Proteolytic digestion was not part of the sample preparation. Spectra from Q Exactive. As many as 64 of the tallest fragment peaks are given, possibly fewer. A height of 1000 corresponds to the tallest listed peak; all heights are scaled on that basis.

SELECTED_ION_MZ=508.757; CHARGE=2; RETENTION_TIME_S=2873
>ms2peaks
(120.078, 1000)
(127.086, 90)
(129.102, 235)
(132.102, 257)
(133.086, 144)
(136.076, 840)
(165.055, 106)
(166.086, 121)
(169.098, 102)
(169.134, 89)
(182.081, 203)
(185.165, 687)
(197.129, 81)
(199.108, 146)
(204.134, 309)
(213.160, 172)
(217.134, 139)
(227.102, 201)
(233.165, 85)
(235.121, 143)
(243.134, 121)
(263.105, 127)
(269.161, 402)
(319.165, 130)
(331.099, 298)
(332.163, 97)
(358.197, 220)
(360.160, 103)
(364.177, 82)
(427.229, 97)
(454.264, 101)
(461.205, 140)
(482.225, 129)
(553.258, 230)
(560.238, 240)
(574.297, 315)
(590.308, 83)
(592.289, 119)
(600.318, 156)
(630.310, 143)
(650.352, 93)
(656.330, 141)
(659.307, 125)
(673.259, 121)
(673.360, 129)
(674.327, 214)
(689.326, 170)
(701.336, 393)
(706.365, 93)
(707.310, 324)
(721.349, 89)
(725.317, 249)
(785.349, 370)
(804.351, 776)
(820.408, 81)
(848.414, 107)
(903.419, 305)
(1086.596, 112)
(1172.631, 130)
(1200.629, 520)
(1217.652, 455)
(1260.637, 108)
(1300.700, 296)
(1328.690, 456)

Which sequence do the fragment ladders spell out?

The precursor, m/z 508.757 with charge state 2+, has neutral mass 1015.499 Da.

Beginning at water plus a proton (19.018), read the y ions from the C-terminus:
y1 132.102: +113.084 = L/I
y2 269.161: +137.059 = H
y4 427.229: +158.068 = a gap that may be A + S, or G + T (this step gives no order)
y5 574.297: +147.068 = F
y6 689.326: +115.029 = D
y7 804.351: +115.025 = D
y8 903.419: +99.068 = V
Difference between MH+ and the last y ion: 113.09 = L/I

Putting the steps together: LVDDF{158.068}HL. This is not a full sequence. Each L may be isoleucine.

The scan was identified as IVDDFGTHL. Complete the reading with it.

158.068 Da is GT, whose residues add up to 158.069.
Total: 1015.497 Da calculated, 1015.499 Da from the precursor.

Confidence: 99%
Assigned peaks:
132.102 y1+
185.165 a2+
213.160 b2+
269.161 y2+
427.229 y4+
574.297 y5+
689.326 y6+
804.351 y7+
903.419 y8+